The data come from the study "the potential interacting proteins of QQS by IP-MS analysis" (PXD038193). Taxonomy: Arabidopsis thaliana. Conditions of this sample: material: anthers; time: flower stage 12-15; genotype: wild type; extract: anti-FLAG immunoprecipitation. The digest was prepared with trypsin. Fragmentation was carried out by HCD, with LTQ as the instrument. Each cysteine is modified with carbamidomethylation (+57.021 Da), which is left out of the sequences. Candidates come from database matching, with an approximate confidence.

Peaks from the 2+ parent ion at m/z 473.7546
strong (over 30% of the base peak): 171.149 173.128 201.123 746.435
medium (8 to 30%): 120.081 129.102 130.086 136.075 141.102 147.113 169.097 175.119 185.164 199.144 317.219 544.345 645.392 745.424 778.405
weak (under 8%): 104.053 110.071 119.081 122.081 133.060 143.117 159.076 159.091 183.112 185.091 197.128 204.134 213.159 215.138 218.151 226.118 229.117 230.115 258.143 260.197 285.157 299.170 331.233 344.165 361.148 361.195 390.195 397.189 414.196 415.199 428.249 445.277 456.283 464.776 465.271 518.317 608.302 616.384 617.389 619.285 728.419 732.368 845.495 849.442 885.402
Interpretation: PAGIAFNEK - 0.99
Mods: none
Chemical formula: C43H67N11O13
Calculated monoisotopic mass: 945.4920 Da
Intensity explained: 20%
Cleavages seen: 6 of 8
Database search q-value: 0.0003
Annotation: y1 (147.113), y3 (390.195), y5 (608.302), y6++ (361.195), y7 (778.405), y8 (849.442), b2 (169.097), b3 (226.118), y1-H2O (129.102), y1-NH3 (130.086), y2-H2O (258.143), a2 (141.102), Imm-F (120.081)